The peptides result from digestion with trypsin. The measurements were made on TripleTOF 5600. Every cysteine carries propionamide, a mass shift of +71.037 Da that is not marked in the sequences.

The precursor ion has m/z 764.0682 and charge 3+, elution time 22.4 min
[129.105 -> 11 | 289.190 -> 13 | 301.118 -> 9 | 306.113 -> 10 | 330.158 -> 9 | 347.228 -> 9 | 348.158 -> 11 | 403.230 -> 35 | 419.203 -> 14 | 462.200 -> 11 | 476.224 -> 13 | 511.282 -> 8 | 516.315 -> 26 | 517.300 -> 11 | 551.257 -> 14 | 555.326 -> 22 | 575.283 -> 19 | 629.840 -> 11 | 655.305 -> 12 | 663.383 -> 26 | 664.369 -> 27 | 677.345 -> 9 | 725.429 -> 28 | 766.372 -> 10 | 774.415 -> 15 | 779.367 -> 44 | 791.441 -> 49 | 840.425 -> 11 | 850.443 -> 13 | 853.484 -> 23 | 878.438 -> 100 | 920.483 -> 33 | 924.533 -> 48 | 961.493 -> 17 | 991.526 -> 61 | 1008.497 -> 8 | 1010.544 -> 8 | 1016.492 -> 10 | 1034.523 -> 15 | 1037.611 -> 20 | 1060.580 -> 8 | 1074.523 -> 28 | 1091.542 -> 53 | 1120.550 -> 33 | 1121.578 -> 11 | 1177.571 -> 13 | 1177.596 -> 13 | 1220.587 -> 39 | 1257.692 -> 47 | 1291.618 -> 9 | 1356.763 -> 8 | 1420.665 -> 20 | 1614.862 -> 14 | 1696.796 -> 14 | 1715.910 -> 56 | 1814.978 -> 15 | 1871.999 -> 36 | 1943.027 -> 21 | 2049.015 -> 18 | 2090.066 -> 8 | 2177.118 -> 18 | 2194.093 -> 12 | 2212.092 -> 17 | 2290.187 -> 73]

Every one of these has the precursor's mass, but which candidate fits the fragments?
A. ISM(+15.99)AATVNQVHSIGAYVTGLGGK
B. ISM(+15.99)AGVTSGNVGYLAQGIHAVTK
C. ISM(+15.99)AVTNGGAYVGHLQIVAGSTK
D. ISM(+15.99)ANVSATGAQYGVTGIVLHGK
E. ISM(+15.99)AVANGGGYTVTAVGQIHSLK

The answer is B.

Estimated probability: 99%
Labelled peaks: 2290.187 [precursor] | 1715.910 [y17] | 924.533 [y9] | 1257.692 [y12] | 1871.999 [y19] | 725.429 [y7] | 853.484 [y8] | 555.326 [y5] | 1943.027 [y20] | 1037.611 [y10] | 1420.665 [b15-NH3] | 575.283 [b6] | 2177.118 [y22] | 1814.978 [y18] | 1614.862 [y16] | 419.203 [b4] | 476.224 [b5] | 348.158 [b3] | 306.113 [internal-SM(+15.99)A] | 347.228 [y3] | 1356.763 [y13] | 2090.066 [y21]